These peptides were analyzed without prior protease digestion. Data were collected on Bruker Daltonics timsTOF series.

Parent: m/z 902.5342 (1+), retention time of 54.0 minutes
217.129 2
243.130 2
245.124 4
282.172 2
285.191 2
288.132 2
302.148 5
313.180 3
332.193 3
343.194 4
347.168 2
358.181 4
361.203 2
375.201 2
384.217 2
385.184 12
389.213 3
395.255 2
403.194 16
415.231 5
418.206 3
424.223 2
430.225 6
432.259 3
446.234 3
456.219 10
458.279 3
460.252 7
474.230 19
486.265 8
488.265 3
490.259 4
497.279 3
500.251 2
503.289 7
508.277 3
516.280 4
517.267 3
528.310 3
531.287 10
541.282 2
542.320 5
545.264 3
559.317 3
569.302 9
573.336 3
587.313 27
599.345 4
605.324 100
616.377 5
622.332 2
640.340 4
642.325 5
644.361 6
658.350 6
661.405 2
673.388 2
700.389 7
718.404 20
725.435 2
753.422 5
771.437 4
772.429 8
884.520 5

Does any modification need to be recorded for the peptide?
Negative.

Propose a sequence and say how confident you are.
IAIPFGTAL
Conf.: 0.99
Lower-ranked matches: nothing close

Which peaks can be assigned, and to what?
internal PF-CO (217.129); internal PF (245.124); internal AIP (282.172); internal PFG (302.148); y4-H2O (343.194); y4 (361.203); b4 (395.255); internal PFGT (403.194); internal IPFG (415.231); internal PFGTA (474.230); y5-H2O (490.259); y5 (508.277); b5 (542.320); y6-H2O (587.313); b6 (599.345); y6 (605.324); b7 (700.389); y7 (718.404); b8-H2O (753.422); b8 (771.437); precursor-H2O (884.520)

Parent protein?
Probable E3 ubiquitin-protein ligase HERC4 (HERC4, Q5GLZ8), residues 525 to 533.

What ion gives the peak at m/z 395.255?
Ion b4 is the peak at m/z 395.255: the first 4 residues (IAIP), charge 1+.

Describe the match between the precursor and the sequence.
Computed m/z 902.5346, giving -0.4 ppm error.

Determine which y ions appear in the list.
y4, y5, y6 and y7.